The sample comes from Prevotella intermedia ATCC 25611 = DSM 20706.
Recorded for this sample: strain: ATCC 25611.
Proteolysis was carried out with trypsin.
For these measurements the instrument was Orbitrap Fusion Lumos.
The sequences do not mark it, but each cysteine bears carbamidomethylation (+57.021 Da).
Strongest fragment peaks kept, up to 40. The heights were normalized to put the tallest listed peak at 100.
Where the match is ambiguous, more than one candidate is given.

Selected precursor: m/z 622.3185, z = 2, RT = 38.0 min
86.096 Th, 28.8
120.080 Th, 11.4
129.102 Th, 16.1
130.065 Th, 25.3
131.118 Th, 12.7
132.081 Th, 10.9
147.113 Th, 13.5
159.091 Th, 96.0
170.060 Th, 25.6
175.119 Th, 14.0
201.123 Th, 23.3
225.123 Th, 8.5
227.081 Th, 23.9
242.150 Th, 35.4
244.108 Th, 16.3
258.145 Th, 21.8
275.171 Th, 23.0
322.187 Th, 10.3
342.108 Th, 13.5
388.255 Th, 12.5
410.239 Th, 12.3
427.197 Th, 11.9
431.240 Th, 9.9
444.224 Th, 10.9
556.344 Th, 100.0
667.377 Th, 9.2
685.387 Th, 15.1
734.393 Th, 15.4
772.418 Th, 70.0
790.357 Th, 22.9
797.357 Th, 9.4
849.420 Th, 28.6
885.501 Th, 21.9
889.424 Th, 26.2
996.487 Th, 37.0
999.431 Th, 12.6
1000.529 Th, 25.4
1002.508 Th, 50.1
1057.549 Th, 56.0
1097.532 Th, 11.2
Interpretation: WGN[+0.9840]LSEPAIQK, 99%
Formula: C56H86N14O18 | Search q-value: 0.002 | Residues the ladder does not order: P7-A8
Peak identities: 86.096 -> immonium L/I, 129.102 -> y1-H2O, 147.113 -> y1, 159.091 -> immonium W, 201.123 -> int LS, 242.150 -> int IQ, 244.108 -> b2, 258.145 -> y2-NH3, 275.171 -> y2, 342.108 -> b3-NH3, 388.255 -> y3, 410.239 -> int PAIQ, 556.344 -> y5, 667.377 -> y6-H2O, 685.387 -> y6, 772.418 -> y7, 885.501 -> y8, 1000.529 -> y9, 1057.549 -> y10, 1097.532 -> b10